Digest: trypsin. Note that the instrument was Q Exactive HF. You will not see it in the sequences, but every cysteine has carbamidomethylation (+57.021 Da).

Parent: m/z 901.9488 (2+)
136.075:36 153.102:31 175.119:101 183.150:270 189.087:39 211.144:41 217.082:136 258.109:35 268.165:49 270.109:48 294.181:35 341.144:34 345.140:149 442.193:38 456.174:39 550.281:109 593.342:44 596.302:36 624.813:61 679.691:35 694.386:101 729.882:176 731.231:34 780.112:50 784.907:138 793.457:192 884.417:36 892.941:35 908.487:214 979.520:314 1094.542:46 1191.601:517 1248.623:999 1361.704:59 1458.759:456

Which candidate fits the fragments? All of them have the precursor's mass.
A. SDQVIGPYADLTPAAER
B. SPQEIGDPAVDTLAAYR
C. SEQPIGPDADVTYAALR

Answer: C (SEQPIGPDADVTYAALR).

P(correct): 99%
Ions assigned: 175.119 y1 +R | 593.342 y5 | 694.386 y6 +T | 793.457 y7 +V | 908.487 y8 +D | 979.520 y9 +A | 1094.542 y10 +D | 1191.601 y11 +P | 596.302 y11(2+) | 1248.623 y12 +G | 624.813 y12(2+) | 1361.704 y13 +I | 1458.759 y14 +P | 729.882 y14(2+) | 217.082 b2 +SE | 345.140 b3 +Q | 442.193 b4 +P | 784.907 y15-H2O(2+) | 189.087 a2 | 892.941 p-H2O(2+) | 183.150 internal-PI-CO | 211.144 internal-PI | 258.109 internal-EQ | 268.165 internal-PIG | 270.109 internal-GPD | 341.144 internal-GPDA | 136.075 immonium Y